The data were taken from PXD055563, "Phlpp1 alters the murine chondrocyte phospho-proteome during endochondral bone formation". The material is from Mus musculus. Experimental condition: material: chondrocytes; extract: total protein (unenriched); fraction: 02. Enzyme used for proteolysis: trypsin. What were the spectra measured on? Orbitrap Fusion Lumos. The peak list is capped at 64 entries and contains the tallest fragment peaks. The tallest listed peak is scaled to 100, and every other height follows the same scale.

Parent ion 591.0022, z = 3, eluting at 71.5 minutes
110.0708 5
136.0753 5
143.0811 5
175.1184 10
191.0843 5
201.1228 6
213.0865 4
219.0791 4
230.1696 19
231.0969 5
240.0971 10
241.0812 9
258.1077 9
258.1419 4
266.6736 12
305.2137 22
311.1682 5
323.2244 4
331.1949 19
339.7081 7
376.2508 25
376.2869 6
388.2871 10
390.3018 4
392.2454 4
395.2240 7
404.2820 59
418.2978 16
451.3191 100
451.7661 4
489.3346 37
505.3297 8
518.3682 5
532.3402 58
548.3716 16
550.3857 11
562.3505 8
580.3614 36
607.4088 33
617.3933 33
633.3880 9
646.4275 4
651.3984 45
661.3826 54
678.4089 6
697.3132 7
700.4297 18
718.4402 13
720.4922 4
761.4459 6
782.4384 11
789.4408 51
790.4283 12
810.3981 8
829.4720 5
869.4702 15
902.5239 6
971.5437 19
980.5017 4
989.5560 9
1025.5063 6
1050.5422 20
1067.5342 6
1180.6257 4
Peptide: [TMTpro]-VQEQLSMAEK[TMTpro] (very high)
Molecular formula: C64[13C]14H133N15[15N]4O24S; Precursor error: +0.3 ppm; Matched intensity: 55%; Bond coverage: 9 of 9; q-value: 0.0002; Protein match: Leucine zipper transcription factor-like protein 1 (Lztfl1, Q9JHQ5); Residues: 250-259; Order not shown by the fragments: none
Fragment annotation: y1 +K[TMTpro] (451.32), y2 +E (580.36), y3 +A (651.40), y4 +M (782.44), y5 +S (869.47), b1 +[TMTpro]-V (404.28), b2 +Q (532.34), b3 +E (661.38), b4 +Q (789.44), b5 +L (902.52), b6 +S (989.56), y2-H2O (562.35), b6-H2O (971.54), a1 (376.29), a3 (633.39), a4 (761.45), internal SM-CO (191.08), internal LS (201.12), internal SM (219.08), internal QE-H2O (240.10), internal QE (258.11), whole tag (305.21)
Probable second peptide in the scan: [TMTpro]-AIQTESDLGVK[TMTpro] [z=3] - b2 (489.33), y2 (550.39), y3 (607.41), b3 (617.39), b4 (718.44), y4 (720.49)